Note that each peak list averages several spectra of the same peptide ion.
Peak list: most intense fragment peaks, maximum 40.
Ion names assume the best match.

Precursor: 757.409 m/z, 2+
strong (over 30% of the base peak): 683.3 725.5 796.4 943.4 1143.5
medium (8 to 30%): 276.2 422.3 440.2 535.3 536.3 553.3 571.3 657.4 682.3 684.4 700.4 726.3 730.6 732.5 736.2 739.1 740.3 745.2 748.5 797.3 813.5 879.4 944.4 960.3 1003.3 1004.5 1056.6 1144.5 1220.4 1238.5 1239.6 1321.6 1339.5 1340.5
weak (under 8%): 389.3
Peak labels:
ion	m/z
y7	943.4
y9	1143.5
y5	683.3
y6	796.4
b12	1339.5
y8	1056.6
b11	1238.5
y4	536.3
y2	276.2
b7-H2O	700.4
y7 13C	944.4
y9 13C	1144.5
p-H2O^2+	748.5
b12-H2O	1321.6
y11^2+	657.4
b5-H2O	440.2
b6-H2O	553.3
b8-H2O	813.5
b12 13C	1340.5
y5 13C	684.4
y6 13C	797.3
b11 13C	1239.6
b6	571.3
y3	389.3
ID: SIGISIFLM[Oxidation]M[Oxidation]ITR
Est. probability: 99%
PTMs: oxidation on M9 and oxidation on M10
Molecular formula: C67H116N16O19S2
Theoretical neutral mass: 1512.8044 Da
Protein: SRP-independent targeting protein 3 homolog (pho88, O42940)
Organism: Schizosaccharomyces pombe

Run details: The material is from Schizosaccharomyces pombe. Fragmentation technique: CID. Fragments were measured at unit resolution, so match them within 0.5 m/z.